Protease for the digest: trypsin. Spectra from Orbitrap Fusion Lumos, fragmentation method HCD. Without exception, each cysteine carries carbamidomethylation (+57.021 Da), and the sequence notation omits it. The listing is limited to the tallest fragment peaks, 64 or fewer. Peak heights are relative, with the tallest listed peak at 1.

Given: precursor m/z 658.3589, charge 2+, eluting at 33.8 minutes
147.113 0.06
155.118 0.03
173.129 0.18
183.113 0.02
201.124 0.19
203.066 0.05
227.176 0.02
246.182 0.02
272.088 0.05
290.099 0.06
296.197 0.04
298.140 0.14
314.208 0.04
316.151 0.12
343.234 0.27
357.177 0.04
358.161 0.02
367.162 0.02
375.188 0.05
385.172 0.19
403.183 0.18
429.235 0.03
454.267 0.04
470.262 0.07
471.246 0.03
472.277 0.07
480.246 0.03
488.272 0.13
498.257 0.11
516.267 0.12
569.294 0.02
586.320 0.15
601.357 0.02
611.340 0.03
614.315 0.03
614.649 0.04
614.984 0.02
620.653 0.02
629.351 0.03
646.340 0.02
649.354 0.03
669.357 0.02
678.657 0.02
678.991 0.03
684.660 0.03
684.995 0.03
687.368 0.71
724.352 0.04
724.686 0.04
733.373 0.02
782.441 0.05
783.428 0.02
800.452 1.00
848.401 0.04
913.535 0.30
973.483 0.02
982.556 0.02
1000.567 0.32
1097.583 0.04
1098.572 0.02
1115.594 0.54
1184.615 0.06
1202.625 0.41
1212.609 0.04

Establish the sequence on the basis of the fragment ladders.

From precursor m/z 658.3589 and charge 2+, the neutral mass comes to 1314.703 Da.

y series read C-terminus first; origin at water plus a proton (19.018):
y1 147.113: +128.095 = K
y2 246.182: +99.069 = V
y3 343.234: +97.052 = P
y4 472.277: +129.043 = E
y5 586.320: +114.043 = N
y6 687.368: +101.048 = T
y7 800.452: +113.084 = L/I
y8 913.535: +113.083 = L/I
y9 1000.567: +87.032 = S
y10 1115.594: +115.027 = D
y11 1202.625: +87.031 = S
From the final y ion to the full peptide (MH+): 113.09 = L/I

Reading the b ions from the N-terminus, with a proton (1.007) as the start:
b2 201.124: +200.117 = a gap, perhaps L/I + S, or T + V
b3 316.151: +115.027 = D
b4 403.183: +87.032 = S
b5 516.267: +113.084 = L/I
b6 629.351: +113.084 = L/I
b(n) 973.483: +344.132 = a stretch that the mass alone does not identify
MH+ less water exceeds the last b ion by 324.22, corresponding to a stretch that the mass alone does not identify

The matching peptide is LSDSLLTNEPVK; 1314.703 Da is its calculated mass. The masses do not tell L from I, so that choice is not read from the ladders.

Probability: 99%
Peak labels: {"147.113": "y_1", "246.182": "y_2", "343.234": "y_3", "472.277": "y_4", "586.320": "y_5", "687.368": "y_6", "800.452": "y_7", "913.535": "y_8", "1000.567": "y_9", "1115.594": "y_10", "1202.625": "y_11", "201.124": "b_2", "316.151": "b_3", "403.183": "b_4", "516.267": "b_5", "629.351": "b_6", "973.483": "b_9", "454.267": "y_4-18", "569.294": "y_5-17", "669.357": "y_6-18", "782.441": "y_7-18", "783.428": "y_7-17", "982.556": "y_9-18", "1097.583": "y_10-18", "1098.572": "y_10-17", "1184.615": "y_11-18", "183.113": "b_2-18", "298.140": "b_3-18", "385.172": "b_4-18", "498.257": "b_5-18", "611.340": "b_6-18", "173.129": "a_2", "375.188": "a_4", "488.272": "a_5", "601.357": "a_6", "649.354": "p-18(2+)", "203.066": "SD internal", "227.176": "LL internal", "272.088": "SDS-18 internal", "290.099": "SDS internal", "296.197": "SLL-18 internal", "314.208": "SLL internal", "429.235": "DSLL internal"}